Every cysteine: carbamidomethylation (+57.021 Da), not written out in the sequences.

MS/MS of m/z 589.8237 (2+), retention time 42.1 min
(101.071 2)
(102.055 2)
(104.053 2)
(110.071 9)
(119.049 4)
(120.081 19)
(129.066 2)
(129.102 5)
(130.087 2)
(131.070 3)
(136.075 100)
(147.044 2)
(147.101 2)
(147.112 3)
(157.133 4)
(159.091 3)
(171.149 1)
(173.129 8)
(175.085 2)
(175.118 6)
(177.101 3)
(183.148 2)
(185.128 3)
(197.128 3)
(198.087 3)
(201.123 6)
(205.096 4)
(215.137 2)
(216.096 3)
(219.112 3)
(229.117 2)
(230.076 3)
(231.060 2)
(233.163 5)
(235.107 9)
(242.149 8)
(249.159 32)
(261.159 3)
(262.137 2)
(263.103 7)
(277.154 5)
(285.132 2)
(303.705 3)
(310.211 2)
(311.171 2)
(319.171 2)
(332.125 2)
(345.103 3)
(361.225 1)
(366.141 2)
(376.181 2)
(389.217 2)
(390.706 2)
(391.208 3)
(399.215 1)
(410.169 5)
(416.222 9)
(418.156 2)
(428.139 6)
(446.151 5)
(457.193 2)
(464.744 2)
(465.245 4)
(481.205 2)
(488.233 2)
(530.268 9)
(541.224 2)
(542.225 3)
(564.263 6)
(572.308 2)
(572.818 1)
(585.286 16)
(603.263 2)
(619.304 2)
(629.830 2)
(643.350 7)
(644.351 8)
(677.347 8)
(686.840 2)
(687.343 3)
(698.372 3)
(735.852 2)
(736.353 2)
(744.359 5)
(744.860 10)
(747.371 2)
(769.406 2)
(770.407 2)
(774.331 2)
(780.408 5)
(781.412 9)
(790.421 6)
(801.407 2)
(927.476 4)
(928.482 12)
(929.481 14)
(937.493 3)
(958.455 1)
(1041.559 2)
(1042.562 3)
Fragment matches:
mz,ion
147.112,y1
262.137,y2
376.181,y3
564.263,y5
677.347,y6
790.421,y7
937.493,y8
129.066,b2
242.149,b3
389.217,b4
129.102,y1-H2O
130.087,y1-NH3
101.071,a2
361.225,a4
120.081,imm(F)
Ranking:
- GALFLLSTNDK, fairly confident
Monoisotopic mass: 1177.6343 Da
Mass error: -1.2 ppm
Share of listed intensity explained: 14%
Neutral mass: 1177.633 Da
Residues whose order the peaks leave open: G1-A2, S7-T8

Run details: Species sampled: Arabidopsis thaliana. Digested with trypsin. Peptides were fragmented with HCD and the spectra were recorded on LTQ.